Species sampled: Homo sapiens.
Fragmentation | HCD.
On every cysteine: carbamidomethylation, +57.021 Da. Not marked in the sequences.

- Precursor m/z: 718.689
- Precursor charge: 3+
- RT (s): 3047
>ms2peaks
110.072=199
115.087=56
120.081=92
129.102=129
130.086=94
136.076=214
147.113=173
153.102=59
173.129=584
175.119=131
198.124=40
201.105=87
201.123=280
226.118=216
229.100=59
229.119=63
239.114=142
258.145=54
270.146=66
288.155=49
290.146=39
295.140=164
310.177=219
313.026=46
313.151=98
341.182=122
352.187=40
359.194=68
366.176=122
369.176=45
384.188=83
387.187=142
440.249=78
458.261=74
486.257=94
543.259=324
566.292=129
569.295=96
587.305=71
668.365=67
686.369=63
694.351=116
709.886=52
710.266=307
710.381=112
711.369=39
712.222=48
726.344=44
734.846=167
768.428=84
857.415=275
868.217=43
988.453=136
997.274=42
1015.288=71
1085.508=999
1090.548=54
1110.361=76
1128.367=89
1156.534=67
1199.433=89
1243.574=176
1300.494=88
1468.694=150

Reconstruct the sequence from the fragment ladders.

Precursor: m/z 718.689; charge: 3+; neutral mass: 2153.045 Da.

Beginning at water plus a proton (19.018), read the y ions from the C-terminus:
y1 175.119: +156.101 = R
y2 290.146: +115.027 = D
y4 566.292: +276.146 = a gap (could be L/I + Y, in either order)
y5 694.351: +128.059 = Q
y6 857.415: +163.064 = Y
y7 988.453: +131.038 = M
y8 1085.508: +97.055 = P
y9 1156.534: +71.026 = A
y10 1243.574: +87.040 = S
y12 1468.694: +225.120 = a gap (could be P + Q, in either order)
Subtract the last y ion from the whole peptide (MH+): 685.36 = an unassigned stretch

The b ions, taken from the N-terminus, build up from a proton (1.007):
b2 201.123: +200.116 = a gap (could be L/I + S, or T + V, in either order)
b3 288.155: +87.032 = S
b4 359.194: +71.039 = A
b5 458.261: +99.067 = V
b6 587.305: +129.044 = E
b7 686.369: +99.064 = V

Sequence with mass gaps: [200.116 Da]SAVEV[225.120 Da]SAPMYQ[276.146 Da]DR.

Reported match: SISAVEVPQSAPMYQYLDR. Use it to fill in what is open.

Gap 200.116 -> SI (200.116)
Gap 225.120 -> PQ (225.111)
Gap 276.146 -> YL (276.147)
Total: 2153.046 Da calculated, 2153.045 Da from the precursor.

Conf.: confident
Assignments:
Y immonium	136.076
a2	173.129
y1	175.119
int PQ-CO	198.124
int PM-CO	201.105
b2	201.123
int PQ	226.118
int PM	229.100
int VE	229.119
int SAV	258.145
b3-H2O	270.146
b3	288.155
y2	290.146
int PQS-H2O	295.140
int PQS	313.151
b4-H2O	341.182
b4	359.194
int PQSA	384.188
int SAVE	387.187
b5-H2O	440.249
b5	458.261
y8^2+	543.259
y4	566.292
b6-H2O	569.295
b6	587.305
b7-H2O	668.365
b7	686.369
y5	694.351
y12-NH3^2+	726.344
y12^2+	734.846
y6	857.415
y7	988.453
y8	1085.508
y9	1156.534
y10	1243.574
y12	1468.694